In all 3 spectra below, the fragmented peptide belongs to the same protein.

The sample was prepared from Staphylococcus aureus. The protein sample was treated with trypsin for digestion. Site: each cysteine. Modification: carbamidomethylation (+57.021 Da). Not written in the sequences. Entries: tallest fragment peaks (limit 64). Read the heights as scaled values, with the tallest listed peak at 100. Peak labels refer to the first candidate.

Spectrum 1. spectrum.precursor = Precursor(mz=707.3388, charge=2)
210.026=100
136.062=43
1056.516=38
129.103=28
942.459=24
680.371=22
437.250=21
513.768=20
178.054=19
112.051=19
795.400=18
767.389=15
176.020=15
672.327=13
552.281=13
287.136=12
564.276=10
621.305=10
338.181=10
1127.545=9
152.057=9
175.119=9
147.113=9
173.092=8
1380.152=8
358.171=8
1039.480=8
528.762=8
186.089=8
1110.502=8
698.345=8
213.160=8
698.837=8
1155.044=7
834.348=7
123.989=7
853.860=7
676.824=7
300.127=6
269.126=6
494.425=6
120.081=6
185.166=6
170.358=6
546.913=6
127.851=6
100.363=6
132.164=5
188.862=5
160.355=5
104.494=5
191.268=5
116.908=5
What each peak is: imm. F 120.081 | b2 173.092 | y1 175.119 | b3-H2O 269.126 | b3 287.136 | y2 338.181 | b4 358.171 | y3 437.250 | y8(2+) 528.762 | y4 552.281 | y9(2+) 564.276 | y10(2+) 621.305 | y5 680.371 | precursor-H2O(2+) 698.345 | precursor-NH3(2+) 698.837 | y6 795.400 | y7 942.459 | y8-NH3 1039.480 | y8 1056.516 | y9 1127.545
Possible identities:
1. ATNANFDKDVYR	secure, 99%

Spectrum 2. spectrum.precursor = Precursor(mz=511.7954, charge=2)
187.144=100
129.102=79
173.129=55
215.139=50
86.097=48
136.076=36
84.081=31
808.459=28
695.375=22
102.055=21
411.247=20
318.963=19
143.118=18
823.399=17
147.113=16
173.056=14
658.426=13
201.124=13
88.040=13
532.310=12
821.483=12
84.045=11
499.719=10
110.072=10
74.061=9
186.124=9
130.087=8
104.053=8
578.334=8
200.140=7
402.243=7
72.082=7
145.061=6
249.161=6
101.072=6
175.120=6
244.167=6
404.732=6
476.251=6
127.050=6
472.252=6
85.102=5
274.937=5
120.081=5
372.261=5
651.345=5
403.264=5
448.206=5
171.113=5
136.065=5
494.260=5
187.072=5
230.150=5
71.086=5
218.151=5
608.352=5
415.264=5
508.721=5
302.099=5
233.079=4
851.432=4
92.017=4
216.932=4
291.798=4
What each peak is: a1 74.061 | imm. E-H2O 84.045 | imm. K-NH3 84.081 | imm. L/I 86.097 | imm. E 102.055 | y1-H2O 129.102 | y1-NH3 130.087 | imm. Y 136.076 | y1 147.113 | internal GK 186.124 | internal EG 187.072 | a2 187.144 | y2-H2O 200.140 | y2-NH3 201.124 | b2 215.139 | y2 218.151 | y4 403.264 | y7(2+) 404.732 | y5 532.310 | y6 695.375 | y7 808.459
Possible identities:
1. TLLYEGKAK	probable, 90%

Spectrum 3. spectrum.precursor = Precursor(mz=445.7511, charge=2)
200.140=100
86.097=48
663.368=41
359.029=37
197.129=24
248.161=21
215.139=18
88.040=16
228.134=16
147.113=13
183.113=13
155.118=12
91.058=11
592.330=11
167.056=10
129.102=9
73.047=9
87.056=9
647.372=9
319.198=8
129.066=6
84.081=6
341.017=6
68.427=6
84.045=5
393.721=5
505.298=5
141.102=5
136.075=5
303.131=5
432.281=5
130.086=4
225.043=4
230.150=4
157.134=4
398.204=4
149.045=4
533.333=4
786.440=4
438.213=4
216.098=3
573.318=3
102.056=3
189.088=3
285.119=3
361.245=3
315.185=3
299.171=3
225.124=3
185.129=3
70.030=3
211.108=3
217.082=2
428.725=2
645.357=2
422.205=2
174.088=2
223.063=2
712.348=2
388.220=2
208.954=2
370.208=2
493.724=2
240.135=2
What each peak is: imm. K-NH3 84.081 | imm. L/I 86.097 | a1 87.056 | y1-H2O 129.102 | y1-NH3 130.086 | y1 147.113 | internal IA-CO 157.134 | internal IA 185.129 | internal IT-H2O 197.129 | a2 200.140 | b2-NH3 211.108 | internal IT 215.139 | internal ASG 216.098 | b2 228.134 | y2-H2O 230.150 | y2 248.161 | b3 299.171 | internal ASGS 303.131 | y3 361.245 | y5 505.298 | y6 592.330 | y7-H2O 645.357 | y7 663.368
Possible identities:
1. NIASGSITK	secure, 99%
Looks chimeric with: EINTLATK (2+, m/z 445.25): y3 319.198 | y4 432.281 | y5 533.333 | y6 647.372

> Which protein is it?
Phosphoribosylaminoimidazole-succinocarboxamide synthase (purC, P65891).

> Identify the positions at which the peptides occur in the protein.
TLLYEGKAK (2-10), NIASGSITK (92-100), ATNANFDKDVYR (202-213).

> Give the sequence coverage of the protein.
13% of the protein: 30 of 234 residues.